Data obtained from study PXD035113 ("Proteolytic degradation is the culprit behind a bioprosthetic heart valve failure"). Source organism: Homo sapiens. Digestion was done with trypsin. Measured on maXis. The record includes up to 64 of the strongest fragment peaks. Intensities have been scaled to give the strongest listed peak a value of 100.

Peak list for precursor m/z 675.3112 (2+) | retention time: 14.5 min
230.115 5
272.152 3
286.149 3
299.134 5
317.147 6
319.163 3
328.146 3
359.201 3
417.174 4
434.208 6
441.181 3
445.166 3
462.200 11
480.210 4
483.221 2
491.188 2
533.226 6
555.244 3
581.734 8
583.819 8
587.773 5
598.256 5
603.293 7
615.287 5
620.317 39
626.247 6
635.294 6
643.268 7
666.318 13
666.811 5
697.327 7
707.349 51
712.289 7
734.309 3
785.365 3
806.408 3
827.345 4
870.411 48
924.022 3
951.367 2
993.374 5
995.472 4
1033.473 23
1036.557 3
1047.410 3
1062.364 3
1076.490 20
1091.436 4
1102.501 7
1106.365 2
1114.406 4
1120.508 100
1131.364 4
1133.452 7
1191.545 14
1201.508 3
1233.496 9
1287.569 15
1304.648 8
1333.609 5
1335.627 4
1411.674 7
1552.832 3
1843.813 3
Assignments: 620.317 (y5); 707.349 (y6); 870.411 (y7); 1033.473 (y8); 1120.508 (y9); 1191.545 (y10); 230.115 (b2); 317.147 (b3); 480.210 (b4); 643.268 (b5); 286.149 (y2-NH3); 603.293 (y5-NH3); 1102.501 (y9-H2O); 299.134 (b3-H2O); 462.200 (b4-H2O); 712.289 (b6-H2O)
Rank 1: (+57.02)-TASYYSPYGQR
Estimated probability: 65%
Other possibilities: other (confidence 35%)
Precursor neutral mass: 1348.608 Da